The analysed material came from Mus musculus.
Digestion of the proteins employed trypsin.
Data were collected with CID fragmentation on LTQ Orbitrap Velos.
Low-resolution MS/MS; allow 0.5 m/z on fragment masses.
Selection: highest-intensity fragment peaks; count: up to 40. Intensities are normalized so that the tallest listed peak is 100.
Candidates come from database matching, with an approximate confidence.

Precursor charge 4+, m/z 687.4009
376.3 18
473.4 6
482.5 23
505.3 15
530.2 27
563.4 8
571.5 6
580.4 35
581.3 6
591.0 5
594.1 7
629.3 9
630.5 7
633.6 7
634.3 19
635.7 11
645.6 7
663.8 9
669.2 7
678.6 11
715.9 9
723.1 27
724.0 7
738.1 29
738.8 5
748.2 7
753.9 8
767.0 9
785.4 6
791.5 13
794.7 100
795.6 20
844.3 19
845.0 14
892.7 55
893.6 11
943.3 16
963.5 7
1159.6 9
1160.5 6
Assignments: 794.7 b10 2+ | 892.7 b12 2+ | 580.4 y7 2+ | 738.1 b9 2+ | 482.5 y5 2+ | 844.3 y4-H2O | 634.3 y3 | 376.3 y1 | 943.3 b13 2+ | 505.3 y2 | 1159.6 y7 | 963.5 y5 | 1160.5 y7 isotope
What it could be: {"[+229.1629]-LTK[+229.1629]PTLFTNIPVTC[+125.0477]EEK[+229.1629]": 0.99}
Molecular formula: C117[13C]12H211N24[15N]3O35S | Mass error: +5.4 ppm | Matched intensity: 57% | Cleavages seen: 7 of 16 | Source protein: Trafficking protein particle complex subunit 13 (Trappc13, Q3TIR1) | Position in protein: 19-35